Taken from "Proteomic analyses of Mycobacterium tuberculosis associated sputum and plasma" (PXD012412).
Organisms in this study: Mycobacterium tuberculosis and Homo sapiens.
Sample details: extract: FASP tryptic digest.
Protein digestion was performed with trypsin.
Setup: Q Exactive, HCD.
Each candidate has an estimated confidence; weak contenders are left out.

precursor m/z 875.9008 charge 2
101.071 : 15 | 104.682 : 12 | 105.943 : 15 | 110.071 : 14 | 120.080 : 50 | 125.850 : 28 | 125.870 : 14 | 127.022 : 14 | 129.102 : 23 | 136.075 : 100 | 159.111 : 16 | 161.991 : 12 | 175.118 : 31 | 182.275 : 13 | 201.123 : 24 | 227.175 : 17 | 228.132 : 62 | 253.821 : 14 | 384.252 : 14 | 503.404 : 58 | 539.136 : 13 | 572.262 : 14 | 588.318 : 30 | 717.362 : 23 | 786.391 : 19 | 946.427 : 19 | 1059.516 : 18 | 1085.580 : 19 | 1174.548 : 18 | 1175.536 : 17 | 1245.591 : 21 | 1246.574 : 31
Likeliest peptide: GGIYDADLNDEWVQR 0.99
Modifications: none; Elemental formula: C76H111N21O27; Theoretical neutral mass: 1749.7958 Da; Error: -5.0 ppm; Matched intensity: 43%; Backbone bonds with an ion: 8 of 14; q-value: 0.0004; Protein match: Cystatin-S (CST4, P01036); Organism: Homo sapiens; Order not fixed by the main ion series: G1-I3, Y4-D5, N9-D10, W12-Q14
What each peak is: imm(Y) at 136.075, b3 at 228.132, y1 at 175.118, y4 at 588.318, y5 at 717.362, y10 at 1245.591, y7 at 946.427, y9 at 1174.548, y8 at 1059.516, imm(Q) at 101.071